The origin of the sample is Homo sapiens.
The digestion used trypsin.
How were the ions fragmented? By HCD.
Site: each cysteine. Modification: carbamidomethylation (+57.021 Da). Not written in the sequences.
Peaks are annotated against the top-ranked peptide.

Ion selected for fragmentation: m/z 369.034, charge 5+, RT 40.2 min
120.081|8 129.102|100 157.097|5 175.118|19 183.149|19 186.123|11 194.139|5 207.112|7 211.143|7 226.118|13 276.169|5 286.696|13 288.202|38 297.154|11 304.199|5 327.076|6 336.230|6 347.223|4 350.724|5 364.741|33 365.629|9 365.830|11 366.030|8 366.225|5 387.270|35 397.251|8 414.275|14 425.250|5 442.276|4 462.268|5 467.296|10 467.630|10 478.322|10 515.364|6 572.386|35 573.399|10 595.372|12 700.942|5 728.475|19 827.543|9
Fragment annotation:
Imm-F	120.081
internal VG-28	129.102
internal VG	157.097
y1	175.118
internal PL-28	183.149
internal GK	186.123
y3(2+)	194.139
internal PL	211.143
b2-17	226.118
internal FK	276.169
y5(2+)	286.696
y2	288.202
b3-17	297.154
y6(2+)	336.230
y7(2+)	364.741
p-17(5+)	365.629
p-17(5+) M+1	365.830
p-17(5+) M+2	366.030
y3	387.270
y11(3+)	397.251
y8(2+)	414.275
b4-17	425.250
b4	442.276
internal SFKV	462.268
y13(3+)	467.296
y13(3+) M+1	467.630
y9(2+)	478.322
y4	515.364
y5	572.386
y11(2+)	595.372
y7	728.475
y8	827.543
Hits:
1) KNAKPLSFKVGVGKVIR, 99%
PTMs: none
Chemical formula: C85H149N25O20
Protein match: Peptidyl-prolyl cis-trans isomerase FKBP3 (FKBP3, Q00688)
Residues: 157-173
Residues whose order the peaks leave open: K1-K4, P5-L6, S7-F8